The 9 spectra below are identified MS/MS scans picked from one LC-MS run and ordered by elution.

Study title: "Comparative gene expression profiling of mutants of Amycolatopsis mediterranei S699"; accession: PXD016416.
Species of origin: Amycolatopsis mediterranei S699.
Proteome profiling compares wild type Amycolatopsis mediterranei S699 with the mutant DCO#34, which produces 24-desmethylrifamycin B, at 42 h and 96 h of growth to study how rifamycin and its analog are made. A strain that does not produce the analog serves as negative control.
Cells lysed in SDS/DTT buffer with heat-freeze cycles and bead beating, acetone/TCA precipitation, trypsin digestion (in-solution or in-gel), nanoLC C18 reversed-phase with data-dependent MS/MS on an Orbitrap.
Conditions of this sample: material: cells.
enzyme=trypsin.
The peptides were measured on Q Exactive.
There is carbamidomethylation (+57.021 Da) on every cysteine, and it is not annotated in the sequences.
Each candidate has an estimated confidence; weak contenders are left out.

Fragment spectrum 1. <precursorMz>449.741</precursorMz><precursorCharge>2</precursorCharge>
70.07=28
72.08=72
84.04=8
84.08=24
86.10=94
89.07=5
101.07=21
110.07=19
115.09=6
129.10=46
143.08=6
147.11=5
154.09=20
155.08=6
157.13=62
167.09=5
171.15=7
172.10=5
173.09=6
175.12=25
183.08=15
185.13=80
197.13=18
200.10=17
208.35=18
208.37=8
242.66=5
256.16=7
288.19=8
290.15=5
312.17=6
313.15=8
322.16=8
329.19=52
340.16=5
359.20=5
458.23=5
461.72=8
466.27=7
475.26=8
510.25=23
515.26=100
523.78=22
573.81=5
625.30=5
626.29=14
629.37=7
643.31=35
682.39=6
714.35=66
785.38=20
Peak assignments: 70.07 Imm-P | 84.04 Imm-E-H2O | 86.10 Imm-L/I | 101.07 Imm-Q | 115.09 internal-AA-CO | 143.08 internal-AA | 155.08 internal-PG | 157.13 a2 | 175.12 y1 | 185.13 b2 | 200.10 internal-AQ | 256.16 b3 | 312.17 y3-NH3 | 313.15 y6-H2O 2+ | 322.16 y6 2+ | 329.19 y3 | 458.23 y4 | 515.26 y5 | 625.30 y6-H2O | 626.29 y6-NH3 | 643.31 y6 | 714.35 y7 | 785.38 y8
Assignment: LAAQGEPGR, probability 0.99
Protein's organism: Amycolatopsis mediterranei; Precursor neutral mass: 897.467 Da

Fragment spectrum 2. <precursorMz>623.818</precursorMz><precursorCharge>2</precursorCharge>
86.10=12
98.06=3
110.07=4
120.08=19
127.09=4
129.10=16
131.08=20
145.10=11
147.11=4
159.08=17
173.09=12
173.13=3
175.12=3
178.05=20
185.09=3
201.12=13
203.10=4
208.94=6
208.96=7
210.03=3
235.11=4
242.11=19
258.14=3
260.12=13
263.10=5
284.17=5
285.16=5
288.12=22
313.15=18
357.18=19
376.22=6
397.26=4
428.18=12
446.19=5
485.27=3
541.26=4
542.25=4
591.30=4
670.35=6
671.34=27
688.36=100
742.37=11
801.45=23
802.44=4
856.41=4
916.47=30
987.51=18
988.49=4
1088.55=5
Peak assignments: 86.10 Imm-L/I | 129.10 y1-H2O | 131.08 a2 | 145.10 internal-AT-CO | 147.11 y1 | 159.08 b2 | 173.09 internal-AT | 185.09 internal-PS | 242.11 b3-H2O | 258.14 y2-NH3 | 260.12 b3 | 288.12 internal-TAD | 313.15 b4-H2O | 376.22 y3 | 428.18 b5-H2O | 446.19 b5 | 541.26 b6-H2O | 542.25 internal-PSQTQ | 591.30 y5 | 670.35 y6-H2O | 671.34 y6-NH3 | 688.36 y6 | 801.45 y7 | 916.47 y8 | 987.51 y9 | 1088.55 y10
Assignment: SATADLPSQTQK, probability 0.99
Protein's organism: Amycolatopsis mediterranei; Precursor neutral mass: 1245.621 Da
Another precursor seems to contribute: FDENAGEKPGPS, charge 2, m/z 624.28; its peaks: 203.10 y2 | 263.10 b2 | 357.18 y4 | 485.27 y5 | 742.37 y8 | 856.41 y9

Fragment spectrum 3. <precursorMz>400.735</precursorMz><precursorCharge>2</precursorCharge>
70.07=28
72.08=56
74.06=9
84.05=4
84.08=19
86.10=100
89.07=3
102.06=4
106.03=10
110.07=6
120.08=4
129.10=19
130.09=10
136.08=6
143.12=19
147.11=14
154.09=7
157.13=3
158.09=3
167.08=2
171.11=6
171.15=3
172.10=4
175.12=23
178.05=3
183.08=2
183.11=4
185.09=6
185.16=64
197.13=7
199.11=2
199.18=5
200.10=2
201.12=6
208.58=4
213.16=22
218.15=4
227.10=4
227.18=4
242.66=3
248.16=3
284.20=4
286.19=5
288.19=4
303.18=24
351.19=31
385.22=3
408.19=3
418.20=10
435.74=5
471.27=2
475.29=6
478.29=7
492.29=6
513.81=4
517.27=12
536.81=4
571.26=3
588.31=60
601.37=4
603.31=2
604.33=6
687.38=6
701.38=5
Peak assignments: 72.08 Imm-V | 86.10 Imm-L/I | 143.12 internal-VA-CO | 158.09 y1-NH3 | 171.11 internal-VA | 175.12 y1 | 185.16 a2 | 213.16 b2 | 284.20 b3 | 303.18 y3 | 418.20 y4 | 517.27 y5 | 588.31 y6 | 687.38 y7
Assignment: LVAVDGAR, probability 0.99
Protein's organism: Amycolatopsis mediterranei; Precursor neutral mass: 799.455 Da

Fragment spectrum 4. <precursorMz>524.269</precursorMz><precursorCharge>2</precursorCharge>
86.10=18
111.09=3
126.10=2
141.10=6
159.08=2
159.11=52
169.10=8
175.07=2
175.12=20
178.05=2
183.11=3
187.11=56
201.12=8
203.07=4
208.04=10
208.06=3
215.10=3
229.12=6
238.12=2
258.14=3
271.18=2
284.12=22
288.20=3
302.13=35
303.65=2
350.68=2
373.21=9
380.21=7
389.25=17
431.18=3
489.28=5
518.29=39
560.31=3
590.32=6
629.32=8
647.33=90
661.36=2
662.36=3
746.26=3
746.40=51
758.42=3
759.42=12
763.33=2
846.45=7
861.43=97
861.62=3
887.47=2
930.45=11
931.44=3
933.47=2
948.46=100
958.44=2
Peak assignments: 86.10 Imm-L/I | 159.11 a2 | 169.10 b2-H2O | 175.07 internal-SD-CO | 175.12 y1 | 187.11 b2 | 201.12 internal-VE-CO | 203.07 internal-SD | 215.10 internal-DV | 229.12 internal-VE | 271.18 y2-NH3 | 284.12 b3-H2O | 288.20 y2 | 302.13 b3 | 389.25 y3 | 431.18 internal-SDVE | 518.29 y4 | 629.32 y5-H2O | 647.33 y5 | 746.40 y6 | 861.43 y7 | 930.45 y8-H2O | 931.44 y8-NH3 | 948.46 y8
Assignment: VSDVEETIR, probability 0.99
Protein's organism: Amycolatopsis mediterranei; Precursor neutral mass: 1046.523 Da

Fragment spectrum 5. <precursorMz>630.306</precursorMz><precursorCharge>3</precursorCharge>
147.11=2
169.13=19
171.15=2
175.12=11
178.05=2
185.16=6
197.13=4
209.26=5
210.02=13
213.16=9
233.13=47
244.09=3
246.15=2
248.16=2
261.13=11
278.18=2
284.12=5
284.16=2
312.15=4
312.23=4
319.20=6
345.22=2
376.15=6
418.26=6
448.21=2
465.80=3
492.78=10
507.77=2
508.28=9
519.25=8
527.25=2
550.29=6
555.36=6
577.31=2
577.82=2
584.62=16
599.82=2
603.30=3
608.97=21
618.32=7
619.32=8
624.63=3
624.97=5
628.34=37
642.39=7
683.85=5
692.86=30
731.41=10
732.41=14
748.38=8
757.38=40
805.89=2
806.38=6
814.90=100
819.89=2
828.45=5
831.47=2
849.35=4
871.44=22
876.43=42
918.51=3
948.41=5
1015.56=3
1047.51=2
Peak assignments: 175.12 y1 | 185.16 internal-IV-CO | 197.13 b2-CH4SO | 213.16 internal-IV | 233.13 a2 | 246.15 y2 | 261.13 b2 | 278.18 y5 2+ | 312.15 b3-CH4SO | 345.22 y3 | 376.15 b3 | 492.78 y9 2+ | 550.29 y10 2+ | 555.36 y5 | 599.82 y11 2+ | 608.97 parent-CH4SO 3+ | 624.63 parent-NH3 3+ | 624.97 parent-NH3 3+ 13C | 628.34 y12 2+ | 642.39 y6 | 683.85 y13-H2O 2+ | 692.86 y13 2+ | 748.38 y14-H2O 2+ | 757.38 y14 2+ | 805.89 y15-H2O 2+ | 806.38 y15-NH3 2+ | 814.90 y15 2+ | 828.45 y8 | 871.44 y16 2+
Assignment: M(ox)LDEEGVDRGESPIVAR, probability 0.99
Protein's organism: Amycolatopsis mediterranei; Precursor neutral mass: 1887.896 Da
Another precursor seems to contribute: AGDPSVLVAASDR, charge 2, m/z 629.32; its peaks: 244.09 b3 | 448.21 y4 | 519.25 y5 | 527.25 b6 | 618.32 y6

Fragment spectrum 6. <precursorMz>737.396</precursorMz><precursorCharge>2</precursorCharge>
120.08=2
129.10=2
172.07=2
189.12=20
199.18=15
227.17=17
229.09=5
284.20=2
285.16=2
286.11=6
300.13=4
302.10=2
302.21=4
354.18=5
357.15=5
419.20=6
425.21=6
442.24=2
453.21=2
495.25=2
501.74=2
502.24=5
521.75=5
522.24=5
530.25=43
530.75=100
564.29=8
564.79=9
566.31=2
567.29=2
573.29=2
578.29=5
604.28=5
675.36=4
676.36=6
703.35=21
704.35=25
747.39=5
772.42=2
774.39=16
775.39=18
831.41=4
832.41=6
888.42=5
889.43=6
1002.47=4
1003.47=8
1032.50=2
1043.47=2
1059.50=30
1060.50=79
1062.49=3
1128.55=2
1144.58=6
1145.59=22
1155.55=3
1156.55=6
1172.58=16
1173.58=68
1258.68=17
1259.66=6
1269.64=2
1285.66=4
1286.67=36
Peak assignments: 120.08 Imm-F | 189.12 y2 | 229.09 internal-GGN | 284.20 y3-H2O | 285.16 internal-NAV | 286.11 internal-GGNG | 300.13 internal-AGGN | 302.21 y3 | 419.20 b3 | 501.74 b10 2+ | 521.75 b11-NH3 2+ | 530.25 b11 2+ | 578.29 b12-NH3 2+ | 604.28 b5 | 675.36 a6 | 703.35 b6 | 774.39 b7 | 831.41 b8 | 888.42 b9 | 1002.47 b10 | 1059.50 b11 | 1144.58 a12 | 1155.55 b12-NH3 | 1172.58 b12 | 1285.66 b13
Assignment: RFDNAVAGGNGLLLG, probability 0.99
Protein's organism: Amycolatopsis mediterranei; Precursor neutral mass: 1472.777 Da

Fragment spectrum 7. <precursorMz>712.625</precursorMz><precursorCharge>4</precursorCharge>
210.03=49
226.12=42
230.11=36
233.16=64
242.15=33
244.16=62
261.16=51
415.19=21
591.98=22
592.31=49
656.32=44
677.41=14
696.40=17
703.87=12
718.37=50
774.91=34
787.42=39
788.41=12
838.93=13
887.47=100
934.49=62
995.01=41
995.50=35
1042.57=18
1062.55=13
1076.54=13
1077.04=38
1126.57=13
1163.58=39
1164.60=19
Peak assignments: 242.15 b3 | 591.98 y14 3+ | 677.41 y5 | 696.40 b8 | 718.37 y11 2+ | 774.91 y12 2+ | 838.93 y13 2+ | 887.47 y14 2+ | 995.01 y17 2+ | 1042.57 y8 | 1076.54 y18 2+ | 1077.04 b21-H2O 2+
Assignment: GLAAQGVVYGSAPQLTYEHLDLNFKR, probability 0.90
Protein's organism: Amycolatopsis mediterranei; Precursor neutral mass: 2846.471 Da

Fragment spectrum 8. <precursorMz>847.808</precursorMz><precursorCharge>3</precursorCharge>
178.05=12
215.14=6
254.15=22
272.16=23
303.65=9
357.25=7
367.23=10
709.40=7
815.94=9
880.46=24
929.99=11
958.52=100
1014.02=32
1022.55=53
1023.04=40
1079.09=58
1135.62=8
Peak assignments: 254.15 b3-H2O | 272.16 b3 | 367.23 b4-H2O | 709.40 y12 2+ | 815.94 y14 2+ | 880.46 y15 2+ | 929.99 y16 2+ | 958.52 y17 2+ | 1014.02 y18-NH3 2+ | 1022.55 y18 2+ | 1079.09 y19 2+ | 1135.62 y20 2+
Assignment: VATILQGVENVYETDLVRPVIGR, probability 0.90
Protein's organism: Amycolatopsis mediterranei; Precursor neutral mass: 2540.402 Da

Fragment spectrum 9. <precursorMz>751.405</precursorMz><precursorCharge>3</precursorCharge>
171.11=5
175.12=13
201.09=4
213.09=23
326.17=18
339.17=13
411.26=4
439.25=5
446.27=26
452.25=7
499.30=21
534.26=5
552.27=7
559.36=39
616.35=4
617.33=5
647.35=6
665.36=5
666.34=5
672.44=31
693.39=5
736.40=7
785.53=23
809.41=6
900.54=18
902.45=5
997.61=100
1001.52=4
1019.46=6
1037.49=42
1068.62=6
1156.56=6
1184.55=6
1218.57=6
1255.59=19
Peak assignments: 175.12 y1 | 201.09 internal-AE | 213.09 internal-PD | 326.17 internal-PDL | 439.25 internal-PDLI | 446.27 y4 | 499.30 y9 2+ | 534.26 b5-H2O | 552.27 b5 | 559.36 y5 | 647.35 b6-H2O | 665.36 b6 | 672.44 y6 | 736.40 b7 | 785.53 y7 | 900.54 y8 | 997.61 y9 | 1019.46 b10-H2O | 1037.49 b10 | 1068.62 y10 | 1156.56 a11 | 1184.55 b11 | 1255.59 b12
Assignment: ELAHTIAEDGFAPDLILSIAR, probability 0.99
Protein's organism: Amycolatopsis mediterranei; Precursor neutral mass: 2251.193 Da